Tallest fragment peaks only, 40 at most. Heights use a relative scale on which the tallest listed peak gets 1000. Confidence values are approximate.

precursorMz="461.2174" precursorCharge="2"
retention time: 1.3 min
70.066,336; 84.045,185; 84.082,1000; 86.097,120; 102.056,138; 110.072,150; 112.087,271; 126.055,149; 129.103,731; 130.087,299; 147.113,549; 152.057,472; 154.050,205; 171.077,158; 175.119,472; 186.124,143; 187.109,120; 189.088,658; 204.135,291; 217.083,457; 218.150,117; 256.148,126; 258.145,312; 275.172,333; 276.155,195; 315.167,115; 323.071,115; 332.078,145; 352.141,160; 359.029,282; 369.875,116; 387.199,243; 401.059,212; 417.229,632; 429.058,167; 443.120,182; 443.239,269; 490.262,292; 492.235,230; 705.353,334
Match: SESQGNATK - 90%
Monoisotopic mass: 920.4199 Da
Error: +0.3 ppm
Intensity explained: 40%
Protein: Sister chromatid cohesion protein PDS5 homolog A (PDS5A, Q29RF7)
Residues: 1276-1284
Species: Homo sapiens
Precursor neutral mass: 920.420 Da
Stretches of unproven order: S1-E2, S3-Q4, G5-T8
Fragment ions: 84.045 [immonium E-H2O], 84.082 [immonium K-NH3], 102.056 [immonium E], 129.103 [y1-H2O], 130.087 [y1-NH3], 147.113 [y1], 189.088 [a2], 217.083 [b2], 490.262 [y5], 705.353 [y7]

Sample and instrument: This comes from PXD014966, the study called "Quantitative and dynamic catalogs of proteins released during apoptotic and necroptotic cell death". Material from Homo sapiens was analysed. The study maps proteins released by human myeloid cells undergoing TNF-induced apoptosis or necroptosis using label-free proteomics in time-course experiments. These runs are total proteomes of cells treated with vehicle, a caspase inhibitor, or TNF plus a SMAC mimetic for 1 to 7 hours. Sample details: time: 7 h; method: label-free. The digest was prepared with trypsin. Fragmentation | HCD.